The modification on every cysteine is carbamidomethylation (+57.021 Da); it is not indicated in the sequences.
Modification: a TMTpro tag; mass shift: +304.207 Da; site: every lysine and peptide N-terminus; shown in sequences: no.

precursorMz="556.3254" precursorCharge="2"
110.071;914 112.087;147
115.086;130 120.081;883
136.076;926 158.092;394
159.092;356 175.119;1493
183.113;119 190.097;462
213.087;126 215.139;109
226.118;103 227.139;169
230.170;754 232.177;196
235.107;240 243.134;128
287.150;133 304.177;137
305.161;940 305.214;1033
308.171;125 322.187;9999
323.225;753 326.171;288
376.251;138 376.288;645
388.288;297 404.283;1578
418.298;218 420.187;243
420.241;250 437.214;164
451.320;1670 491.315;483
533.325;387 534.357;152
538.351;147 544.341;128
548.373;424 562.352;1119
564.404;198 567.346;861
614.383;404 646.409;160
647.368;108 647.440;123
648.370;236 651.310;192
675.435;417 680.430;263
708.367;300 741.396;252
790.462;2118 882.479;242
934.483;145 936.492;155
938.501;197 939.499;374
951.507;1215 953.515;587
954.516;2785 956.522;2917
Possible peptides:
* VSAIDFR [99%]
Chemical formula: C44[13C]7H83N11[15N]2O14
Calculated mass: 1110.6358 Da
From protein: Electrogenic aspartate/glutamate antiporter SLC25A13, mitochondrial (Slc25a13, Q9QXX4)
Residues: 178-184
Fragment assignments: 112.09 = immonium R-17, 120.08 = immonium F, 158.09 = y1-17, 175.12 = y1, 304.18 = y2-18, 305.16 = y2-17, 305.21 = whole tag, 322.19 = y2, 376.29 = a1, 404.28 = b1, 420.19 = y3-17, 437.21 = y3, 491.32 = b2, 534.36 = a3, 544.34 = b3-18, 562.35 = b3, 647.44 = a4, 675.44 = b4, 708.37 = y6, 790.46 = b5

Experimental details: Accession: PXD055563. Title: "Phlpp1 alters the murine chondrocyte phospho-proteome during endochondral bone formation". The sample analysed here came from Mus musculus. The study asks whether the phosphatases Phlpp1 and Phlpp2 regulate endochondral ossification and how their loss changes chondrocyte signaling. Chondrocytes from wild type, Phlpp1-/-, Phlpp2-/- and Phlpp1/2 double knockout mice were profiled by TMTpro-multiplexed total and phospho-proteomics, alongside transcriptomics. Sample details: material: chondrocytes; extract: total protein (unenriched); fraction: 06. The proteins were cleaved with trypsin. Instrument used: Orbitrap Fusion Lumos.